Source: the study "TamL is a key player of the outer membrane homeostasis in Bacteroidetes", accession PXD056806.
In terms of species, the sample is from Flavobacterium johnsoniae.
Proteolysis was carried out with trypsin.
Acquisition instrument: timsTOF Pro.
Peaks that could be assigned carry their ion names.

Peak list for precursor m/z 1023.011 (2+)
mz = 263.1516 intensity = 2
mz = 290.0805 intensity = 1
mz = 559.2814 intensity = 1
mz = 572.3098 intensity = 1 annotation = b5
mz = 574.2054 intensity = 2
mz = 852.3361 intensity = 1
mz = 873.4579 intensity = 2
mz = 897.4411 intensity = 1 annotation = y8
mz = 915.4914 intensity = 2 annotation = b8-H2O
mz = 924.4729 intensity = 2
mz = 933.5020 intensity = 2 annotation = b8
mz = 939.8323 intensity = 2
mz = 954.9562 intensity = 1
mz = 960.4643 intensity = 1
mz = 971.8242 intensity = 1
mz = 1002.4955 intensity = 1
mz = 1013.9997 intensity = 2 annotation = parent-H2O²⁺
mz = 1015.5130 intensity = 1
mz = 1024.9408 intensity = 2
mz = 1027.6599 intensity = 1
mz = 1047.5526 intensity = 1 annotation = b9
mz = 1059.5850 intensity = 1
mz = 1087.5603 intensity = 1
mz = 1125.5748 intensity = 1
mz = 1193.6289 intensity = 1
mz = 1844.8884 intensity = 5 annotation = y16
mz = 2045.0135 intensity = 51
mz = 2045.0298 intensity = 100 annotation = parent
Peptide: TVKQDFTINTGDIQSYSK
How sure: 90%
Modifications: none
Monoisotopic mass: 2044.0113 Da
Matched intensity: 59%
Backbone bonds with an ion: 5 of 17
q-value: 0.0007
Neutral mass: 2044.007 Da